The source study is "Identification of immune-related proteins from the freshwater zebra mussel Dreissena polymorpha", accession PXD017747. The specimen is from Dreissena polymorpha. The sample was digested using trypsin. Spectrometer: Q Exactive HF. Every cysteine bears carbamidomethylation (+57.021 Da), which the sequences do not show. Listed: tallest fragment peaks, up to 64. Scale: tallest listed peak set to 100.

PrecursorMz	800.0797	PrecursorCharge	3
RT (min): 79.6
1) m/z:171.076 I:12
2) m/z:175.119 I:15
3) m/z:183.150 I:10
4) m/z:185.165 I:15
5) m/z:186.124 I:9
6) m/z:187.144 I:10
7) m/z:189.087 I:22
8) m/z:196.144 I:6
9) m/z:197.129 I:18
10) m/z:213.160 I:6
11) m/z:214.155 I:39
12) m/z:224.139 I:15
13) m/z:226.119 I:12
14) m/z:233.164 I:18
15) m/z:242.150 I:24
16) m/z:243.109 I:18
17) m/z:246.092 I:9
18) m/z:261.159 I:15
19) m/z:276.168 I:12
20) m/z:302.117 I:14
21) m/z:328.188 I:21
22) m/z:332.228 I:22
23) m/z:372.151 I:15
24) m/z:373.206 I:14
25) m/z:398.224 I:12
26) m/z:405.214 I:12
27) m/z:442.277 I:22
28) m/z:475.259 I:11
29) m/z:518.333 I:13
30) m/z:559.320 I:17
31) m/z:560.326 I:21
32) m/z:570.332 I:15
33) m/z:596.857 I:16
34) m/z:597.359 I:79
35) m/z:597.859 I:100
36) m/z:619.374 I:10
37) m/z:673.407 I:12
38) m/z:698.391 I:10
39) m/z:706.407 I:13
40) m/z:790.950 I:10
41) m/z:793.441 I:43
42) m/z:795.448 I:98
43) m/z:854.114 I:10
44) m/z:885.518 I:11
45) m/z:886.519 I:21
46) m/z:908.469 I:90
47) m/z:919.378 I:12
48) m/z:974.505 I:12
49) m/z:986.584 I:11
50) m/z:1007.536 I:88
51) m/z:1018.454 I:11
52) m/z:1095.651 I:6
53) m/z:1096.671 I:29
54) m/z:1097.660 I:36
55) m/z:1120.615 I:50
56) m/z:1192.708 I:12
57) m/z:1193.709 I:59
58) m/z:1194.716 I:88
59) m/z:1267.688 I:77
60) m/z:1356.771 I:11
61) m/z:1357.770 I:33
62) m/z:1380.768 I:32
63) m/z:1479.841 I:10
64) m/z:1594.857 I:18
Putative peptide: STMNQEIDVIFLVDSSTSVGKK
ID confidence: 99%
Mods: none
Elemental formula: C103H172N26O37S
Calculated mass: 2397.2097 Da
Intensity explained: 36%
Bond coverage: 13 of 21
Source protein: Sushi, von Willebrand factor type A, EGF and pentraxin domain-containing protein 1 (DPMN_082738, A0A9D3Y9T2)
Protein positions: 78-99
Measured neutral mass: 2397.217 Da
Order not shown by the fragments: S1-T2, M3-I7, S18-V19, G20-K22
Marked peaks:
908.469 → y9
1007.536 → y10
1267.688 → y12
1120.615 → y11
793.441 → y8
1380.768 → y13
332.228 → y3
189.087 → b2
328.188 → int IDV
1594.857 → y15
372.151 → int NQE
302.117 → b3-H2O
706.407 → y7
518.333 → y5
974.505 → y18-NH3 2+
919.378 → b8
171.076 → b2-H2O
1018.454 → b9
1479.841 → y14
619.374 → y6
Likely also present: QIYPPINVLPSLSR (2+, m/z 798.96): y1 175.119, b2 242.150, b3 405.214, y5 559.320, y8 885.518, y10 1095.651, y11 1192.708